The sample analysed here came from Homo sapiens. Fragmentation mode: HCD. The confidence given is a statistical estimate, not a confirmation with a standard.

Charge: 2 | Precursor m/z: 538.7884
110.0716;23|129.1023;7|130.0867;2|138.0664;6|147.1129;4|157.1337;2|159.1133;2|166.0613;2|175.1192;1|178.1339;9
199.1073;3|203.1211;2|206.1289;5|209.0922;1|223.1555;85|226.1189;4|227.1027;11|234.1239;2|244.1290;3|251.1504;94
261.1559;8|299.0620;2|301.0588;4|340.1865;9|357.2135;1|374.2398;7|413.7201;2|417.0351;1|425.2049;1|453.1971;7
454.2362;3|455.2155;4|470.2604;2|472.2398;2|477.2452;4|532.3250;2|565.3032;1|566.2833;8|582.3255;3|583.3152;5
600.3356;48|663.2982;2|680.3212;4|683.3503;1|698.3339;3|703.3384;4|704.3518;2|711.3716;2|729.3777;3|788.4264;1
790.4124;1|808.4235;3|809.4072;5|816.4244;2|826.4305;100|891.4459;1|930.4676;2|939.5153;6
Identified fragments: immonium H at 110.0716, y1-18 at 129.1023, y1-17 at 130.0867, y1 at 147.1129, internal-PE-28 at 199.1073, internal-PE-18 at 209.0922, a2 at 223.1555, internal-PE at 227.1027, y2-17 at 244.1290, b2 at 251.1504, y2 at 261.1559, internal-LPE at 340.1865, y3-17 at 357.2135, y3 at 374.2398, y7^2+ at 413.7201, internal-PEPE at 453.1971, y8^2+ at 470.2604, b4 at 477.2452, internal-PEPEL at 566.2833, y5-18 at 582.3255, y5 at 600.3356, internal-PEPELN at 680.3212, b6 at 703.3384, y6-18 at 711.3716, y6 at 729.3777, a7 at 788.4264, y7-18 at 808.4235, y7-17 at 809.4072, b7 at 816.4244, y7 at 826.4305, b8 at 930.4676, y8 at 939.5153
Putative IDs:
1. HLPEPELNK (confident)
Calculated mass: 1075.5662 Da
Precursor error: -3.7 ppm
Share of listed intensity explained: 87%
Bond coverage: 7 of 8
Source protein: Protein kinase C theta type (PRKCQ, Q04759)
Location: 358-366
Protein's organism: Homo sapiens
Order taken from the database: P5-E6